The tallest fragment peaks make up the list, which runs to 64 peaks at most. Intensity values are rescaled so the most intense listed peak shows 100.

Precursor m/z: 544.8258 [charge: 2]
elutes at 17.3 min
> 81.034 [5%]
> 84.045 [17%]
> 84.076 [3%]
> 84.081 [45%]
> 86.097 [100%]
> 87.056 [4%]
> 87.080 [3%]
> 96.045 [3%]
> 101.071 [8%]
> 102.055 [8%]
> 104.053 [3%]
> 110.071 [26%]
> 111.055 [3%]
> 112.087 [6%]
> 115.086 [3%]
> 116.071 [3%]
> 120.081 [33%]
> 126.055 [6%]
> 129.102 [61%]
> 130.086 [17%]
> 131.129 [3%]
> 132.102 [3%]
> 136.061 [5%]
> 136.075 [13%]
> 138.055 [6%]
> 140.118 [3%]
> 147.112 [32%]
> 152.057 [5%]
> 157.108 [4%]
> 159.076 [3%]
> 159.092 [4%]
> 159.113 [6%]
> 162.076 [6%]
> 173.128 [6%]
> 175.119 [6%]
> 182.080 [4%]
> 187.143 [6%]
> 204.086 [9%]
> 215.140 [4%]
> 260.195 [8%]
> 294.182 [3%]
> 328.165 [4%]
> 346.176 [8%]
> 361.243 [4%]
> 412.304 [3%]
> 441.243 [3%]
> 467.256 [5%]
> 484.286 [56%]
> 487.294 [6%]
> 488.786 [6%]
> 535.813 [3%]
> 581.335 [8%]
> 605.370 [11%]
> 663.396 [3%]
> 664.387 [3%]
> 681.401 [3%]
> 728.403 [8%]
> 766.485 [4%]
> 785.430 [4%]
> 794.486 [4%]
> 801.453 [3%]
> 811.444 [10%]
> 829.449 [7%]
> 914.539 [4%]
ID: RVLDPFTIK [80%]; else RVIDPFTIK [15%]
Measured neutral mass: 1087.637 Da
Ion assignments under the best match: 84.081: K-NH3 immonium | 86.097: L/I immonium | 112.087: R-NH3 immonium | 120.081: F immonium | 129.102: y1-H2O | 130.086: y1-NH3 | 147.112: y1 | 187.143: int(TI-CO) | 215.140: int(TI) | 260.195: y2 | 294.182: y5-H2O++ | 328.165: int(PFT-H2O) | 346.176: int(PFT) | 361.243: y3 | 467.256: b4-NH3 | 484.286: b4 | 535.813: precursor-H2O++ | 581.335: b5 | 605.370: y5 | 728.403: b6 | 801.453: a7 | 811.444: b7-H2O | 829.449: b7 | 914.539: y8-H2O

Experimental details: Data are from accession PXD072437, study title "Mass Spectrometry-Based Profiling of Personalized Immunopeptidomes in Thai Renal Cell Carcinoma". The sample was taken from Homo sapiens. Measurement was carried out with no protease digestion. Note that the instrument was Q Exactive HF.